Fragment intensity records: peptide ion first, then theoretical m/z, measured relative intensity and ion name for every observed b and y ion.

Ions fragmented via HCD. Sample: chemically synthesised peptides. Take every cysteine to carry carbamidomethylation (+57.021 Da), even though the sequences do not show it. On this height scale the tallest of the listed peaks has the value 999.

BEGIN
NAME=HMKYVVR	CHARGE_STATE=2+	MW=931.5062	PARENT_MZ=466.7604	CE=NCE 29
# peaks
[795.455, 642] <y6>
[758.402, 26] <b6>
[664.414, 999] <y5>
[536.319, 305] <y4>
[398.231, 45] <y6++>
[373.256, 30] <y3>
[269.107, 533] <b2>
[175.119, 275] <y1>
END

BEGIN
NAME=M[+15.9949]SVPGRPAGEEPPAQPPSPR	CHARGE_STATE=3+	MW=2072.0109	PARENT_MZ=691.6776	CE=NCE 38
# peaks
[1429.707, 77] <y14>
[1261.617, 12] <y12>
[1127.515, 78] <b11>
[1075.553, 40] <y10>
[998.472, 11] <b10>
[963.495, 58] <y19++>
[946.510, 349] <y9>
[919.979, 87] <y18++>
[870.445, 999] <y17++>
[849.458, 391] <y8>
[821.918, 32] <y16++>
[752.405, 96] <y7>
[681.368, 72] <y6>
[644.318, 11] <b6>
[553.309, 440] <y5>
[538.280, 6] <y10++>
[473.759, 240] <y9++>
[456.257, 90] <y4>
[425.233, 31] <y8++>
[359.204, 11] <y3>
[334.143, 254] <b3>
[277.158, 51] <y5++>
[272.172, 52] <y2>
[235.075, 307] <b2>
[175.119, 32] <y1>
END

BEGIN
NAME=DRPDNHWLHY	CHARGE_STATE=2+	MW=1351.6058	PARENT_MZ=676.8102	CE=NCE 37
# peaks
[1034.480, 313] <b8>
[921.396, 286] <b7>
[869.405, 29] <y6>
[735.317, 592] <b6>
[598.258, 258] <b5>
[586.273, 27] <b9++>
[541.246, 30] <y8++>
[517.744, 85] <b8++>
[484.215, 383] <b4>
[461.202, 255] <b7++>
[432.224, 71] <y3>
[369.188, 46] <b3>
[368.162, 322] <b6++>
[319.140, 999] <y2>
[272.135, 140] <b2>
[182.081, 103] <y1>
END

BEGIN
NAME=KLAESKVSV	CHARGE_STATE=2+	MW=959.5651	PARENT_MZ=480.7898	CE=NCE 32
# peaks
[843.493, 42] <b8>
[832.477, 419] <y8>
[756.461, 359] <b7>
[719.393, 929] <y7>
[657.393, 451] <b6>
[648.356, 175] <y6>
[529.298, 328] <b5>
[519.314, 306] <y5>
[442.266, 95] <b4>
[432.282, 153] <y4>
[422.250, 151] <b8++>
[378.734, 132] <b7++>
[329.200, 28] <b6++>
[313.223, 74] <b3>
[304.187, 60] <y3>
[242.186, 192] <b2>
[205.118, 999] <y2>
[118.086, 182] <y1>
END

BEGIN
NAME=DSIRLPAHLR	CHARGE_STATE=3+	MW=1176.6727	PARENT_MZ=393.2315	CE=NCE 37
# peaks
[753.425, 105] <b7>
[706.436, 112] <y6>
[682.388, 18] <b6>
[593.352, 531] <y5>
[585.336, 337] <b5>
[531.830, 180] <y9++>
[496.299, 542] <y4>
[488.314, 237] <y8++>
[472.251, 999] <b4>
[431.772, 162] <y7++>
[425.262, 739] <y3>
[353.722, 15] <y6++>
[341.698, 5] <b6++>
[316.150, 14] <b3>
[297.180, 119] <y5++>
[293.171, 24] <b5++>
[288.203, 708] <y2>
[248.653, 18] <y4++>
[236.629, 155] <b4++>
[213.135, 358] <y3++>
[203.066, 76] <b2>
[175.119, 847] <y1>
END

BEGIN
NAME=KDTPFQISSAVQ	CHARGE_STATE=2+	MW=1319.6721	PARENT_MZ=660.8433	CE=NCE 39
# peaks
[1174.610, 68] <b11>
[1075.542, 356] <b10>
[1004.505, 150] <b9>
[917.473, 70] <b8>
[830.441, 305] <b7>
[717.357, 913] <b6>
[589.298, 365] <b5>
[538.275, 42] <b10++>
[459.240, 84] <b8++>
[442.230, 139] <b4>
[415.724, 99] <b7++>
[359.182, 535] <b6++>
[345.177, 525] <b3>
[317.182, 129] <y3>
[246.145, 191] <y2>
[244.129, 227] <b2>
[147.076, 999] <y1>
END

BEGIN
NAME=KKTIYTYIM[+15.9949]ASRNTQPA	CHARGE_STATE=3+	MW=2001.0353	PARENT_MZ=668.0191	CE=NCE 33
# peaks
[1104.547, 8] <y10>
[1011.587, 24] <b8>
[991.463, 39] <y9>
[908.475, 139] <b15++>
[898.503, 78] <b7>
[844.445, 109] <b14++>
[844.427, 109] <y8>
[793.922, 19] <b13++>
[773.390, 36] <y7>
[736.900, 7] <b12++>
[735.440, 40] <b6>
[686.358, 13] <y6>
[634.392, 50] <b5>
[615.334, 7] <b10++>
[579.815, 14] <b9++>
[506.297, 17] <b8++>
[471.329, 46] <b4>
[449.755, 19] <b7++>
[368.224, 5] <b6++>
[358.245, 22] <b3>
[315.166, 6] <y3>
[257.197, 80] <b2>
[187.108, 999] <y2>
[129.102, 121] <b2++>
END

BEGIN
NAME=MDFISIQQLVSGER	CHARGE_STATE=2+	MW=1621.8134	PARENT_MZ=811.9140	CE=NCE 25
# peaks
[1491.780, 12] <y13>
[1448.709, 5] <b13>
[1376.753, 24] <y12>
[1262.645, 13] <b11>
[1229.685, 124] <y11>
[1175.613, 44] <b10>
[1116.601, 999] <y10>
[1076.544, 64] <b9>
[1029.569, 255] <y9>
[963.460, 54] <b8>
[916.485, 677] <y8>
[835.402, 41] <b7>
[788.426, 303] <y7>
[746.394, 3] <y13++>
[707.343, 50] <b6>
[688.880, 72] <y12++>
[660.367, 192] <y6>
[615.346, 44] <y11++>
[594.259, 115] <b5>
[558.804, 8] <y10++>
[547.283, 249] <y5>
[515.288, 6] <y9++>
[507.227, 169] <b4>
[458.746, 15] <y8++>
[448.215, 470] <y4>
[394.143, 775] <b3>
[361.183, 157] <y3>
[304.162, 22] <y2>
[247.075, 201] <b2>
[175.119, 62] <y1>
END

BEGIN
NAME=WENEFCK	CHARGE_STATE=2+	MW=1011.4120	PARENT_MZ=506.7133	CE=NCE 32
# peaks
[826.340, 956] <y6>
[706.283, 7] <b5>
[697.297, 947] <y5>
[583.254, 276] <y4>
[559.215, 26] <b4>
[454.212, 568] <y3>
[430.172, 30] <b3>
[316.129, 204] <b2>
[307.143, 999] <y2>
[147.113, 255] <y1>
END

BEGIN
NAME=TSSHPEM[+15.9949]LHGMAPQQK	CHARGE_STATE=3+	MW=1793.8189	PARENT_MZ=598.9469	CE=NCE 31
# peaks
[1295.551, 59] <b12>
[899.393, 128] <b8>
[896.441, 153] <y8>
[847.393, 43] <y15++>
[803.877, 109] <y14++>
[786.309, 75] <b7>
[760.835, 272] <b14++>
[760.361, 318] <y13++>
[759.382, 563] <y7>
[702.360, 106] <y6>
[696.805, 81] <b13++>
[691.831, 999] <y12++>
[648.279, 490] <b12++>
[639.273, 56] <b6>
[612.760, 116] <b11++>
[571.320, 160] <y5>
[547.240, 152] <b10++>
[518.729, 128] <b9++>
[500.283, 489] <y4>
[448.724, 132] <y8++>
[413.178, 324] <b4>
[275.171, 158] <y2>
[189.087, 87] <b2>
[147.113, 268] <y1>
END

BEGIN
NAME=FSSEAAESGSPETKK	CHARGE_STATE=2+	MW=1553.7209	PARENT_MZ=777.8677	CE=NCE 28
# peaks
[1408.623, 44] <b14>
[1407.660, 27] <y14>
[1320.628, 147] <y13>
[1280.528, 13] <b13>
[1233.596, 136] <y12>
[1179.480, 48] <b12>
[1104.553, 608] <y11>
[1050.438, 10] <b11>
[1033.516, 999] <y10>
[962.479, 811] <y9>
[953.385, 82] <b10>
[866.353, 30] <b9>
[833.436, 964] <y8>
[809.331, 50] <b8>
[746.404, 511] <y7>
[722.299, 134] <b7>
[704.334, 385] <y14++>
[689.383, 151] <y6>
[660.818, 789] <y13++>
[617.302, 143] <y12++>
[602.351, 465] <y5>
[593.257, 155] <b6>
[552.780, 162] <y11++>
[522.219, 176] <b5>
[517.262, 37] <y10++>
[505.298, 27] <y4>
[481.743, 7] <y9++>
[451.182, 175] <b4>
[376.255, 180] <y3>
[322.140, 44] <b3>
[275.208, 87] <y2>
[235.108, 183] <b2>
[147.113, 117] <y1>
END

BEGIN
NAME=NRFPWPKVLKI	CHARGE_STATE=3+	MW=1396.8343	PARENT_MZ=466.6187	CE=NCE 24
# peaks
[701.352, 745] <b5>
[697.497, 622] <y6>
[633.877, 999] <b10++>
[600.444, 192] <y5>
[569.830, 297] <b9++>
[513.288, 170] <b8++>
[418.220, 514] <b3>
[351.180, 375] <b5++>
[349.252, 495] <y6++>
[260.197, 110] <y2>
[258.140, 125] <b4++>
[132.102, 750] <y1>
END

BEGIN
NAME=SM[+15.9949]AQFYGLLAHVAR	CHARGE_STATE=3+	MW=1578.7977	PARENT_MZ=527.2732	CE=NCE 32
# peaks
[1146.642, 348] <y10>
[999.573, 462] <y9>
[914.408, 30] <b8>
[836.510, 761] <y8>
[801.324, 41] <b7>
[779.489, 156] <y7>
[744.302, 8] <b6>
[673.372, 288] <y12++>
[666.405, 700] <y6>
[637.854, 75] <y11++>
[581.239, 49] <b5>
[573.825, 440] <y10++>
[553.320, 999] <y5>
[500.290, 418] <y9++>
[482.283, 636] <y4>
[434.170, 77] <b4>
[418.759, 312] <y8++>
[390.248, 78] <y7++>
[345.224, 266] <y3>
[333.706, 196] <y6++>
[306.112, 244] <b3>
[277.164, 168] <y5++>
[246.156, 174] <y2>
[241.645, 261] <y4++>
[235.075, 850] <b2>
[175.119, 133] <y1>
END

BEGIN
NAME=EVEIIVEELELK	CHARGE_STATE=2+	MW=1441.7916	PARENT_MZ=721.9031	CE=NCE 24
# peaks
[1214.688, 405] <y10>
[1183.609, 16] <b10>
[1085.645, 316] <y9>
[1054.567, 25] <b9>
[972.561, 993] <y8>
[941.483, 36] <b8>
[859.477, 999] <y7>
[812.440, 21] <b7>
[760.409, 437] <y6>
[683.397, 48] <b6>
[657.382, 9] <y11++>
[631.366, 113] <y5>
[607.848, 37] <y10++>
[584.329, 158] <b5>
[543.326, 29] <y9++>
[502.324, 58] <y4>
[486.784, 33] <y8++>
[471.245, 288] <b4>
[430.242, 12] <y7++>
[389.239, 91] <y3>
[358.161, 403] <b3>
[260.197, 68] <y2>
[229.118, 201] <b2>
[147.113, 56] <y1>
END